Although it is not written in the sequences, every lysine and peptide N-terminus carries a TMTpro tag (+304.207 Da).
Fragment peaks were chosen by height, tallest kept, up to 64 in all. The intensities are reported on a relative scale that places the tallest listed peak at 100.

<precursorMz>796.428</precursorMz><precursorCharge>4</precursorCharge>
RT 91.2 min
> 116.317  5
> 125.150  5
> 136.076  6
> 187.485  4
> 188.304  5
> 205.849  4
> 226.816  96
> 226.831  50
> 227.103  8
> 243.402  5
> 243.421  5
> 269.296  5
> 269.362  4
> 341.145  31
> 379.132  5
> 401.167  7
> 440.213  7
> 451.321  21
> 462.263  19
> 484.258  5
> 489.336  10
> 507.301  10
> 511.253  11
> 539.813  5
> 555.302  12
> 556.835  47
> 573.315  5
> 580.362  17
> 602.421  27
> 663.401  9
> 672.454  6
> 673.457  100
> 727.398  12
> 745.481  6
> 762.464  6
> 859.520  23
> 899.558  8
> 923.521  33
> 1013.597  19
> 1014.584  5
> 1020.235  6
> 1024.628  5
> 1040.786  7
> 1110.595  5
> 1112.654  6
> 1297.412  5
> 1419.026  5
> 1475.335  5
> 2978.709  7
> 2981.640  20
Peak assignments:
  136.08 immonium Y
  341.15 internal PEN
  401.17 internal GDDL
  440.21 internal PENV
  451.32 y1
  462.26 y5(2+)
  489.34 b2
  511.25 internal PENVA
  555.30 y6(2+)
  580.36 y2
  602.42 b3
  663.40 y3-64
  673.46 b4
  727.40 y3
  762.46 y4-64
  859.52 y5-64
  899.56 b6
  923.52 y5
  1013.60 b7
  1112.65 b8
Suggested sequence: LAIAPENVAYVGDDLIDWPVM[Oxidation]EK (0.99)
Modifications: oxidation on M21
Elemental formula: C133[13C]14H230N28[15N]4O43S
Theoretical neutral mass: 3181.6866 Da
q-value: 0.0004
Residues the ladder does not order: L1-A2, P5-E6, A9-D17, P19-V20

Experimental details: Protease for the digest: trypsin. What were the spectra measured on? Orbitrap Fusion Lumos.